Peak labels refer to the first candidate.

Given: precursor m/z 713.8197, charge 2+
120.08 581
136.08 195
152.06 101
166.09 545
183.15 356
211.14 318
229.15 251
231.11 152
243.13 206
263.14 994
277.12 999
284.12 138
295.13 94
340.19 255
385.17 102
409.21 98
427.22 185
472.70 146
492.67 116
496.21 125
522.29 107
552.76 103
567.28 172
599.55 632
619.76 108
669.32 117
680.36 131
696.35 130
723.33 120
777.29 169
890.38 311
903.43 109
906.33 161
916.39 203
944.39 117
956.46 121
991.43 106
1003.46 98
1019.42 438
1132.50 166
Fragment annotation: no ion series assigned
Rank 1: not identified
Neutral mass: 1425.625 Da

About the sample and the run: Sampled organism(s): Homo sapiens. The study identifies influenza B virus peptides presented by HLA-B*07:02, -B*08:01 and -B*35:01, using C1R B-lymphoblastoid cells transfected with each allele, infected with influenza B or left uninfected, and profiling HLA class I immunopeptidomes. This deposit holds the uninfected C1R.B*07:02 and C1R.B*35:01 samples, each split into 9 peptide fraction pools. Sample conditions: strain: C1R.B*35:01; material: B-lymphoblastoid cells; genotype: transfected with HLA-B*35:01; treatment: uninfected; extract: HLA class I peptides immunopurified with W6/32 antibody; fraction: pool 2. A protease was not used on the sample before the peptides were measured. Mass spectrometer: Q Exactive.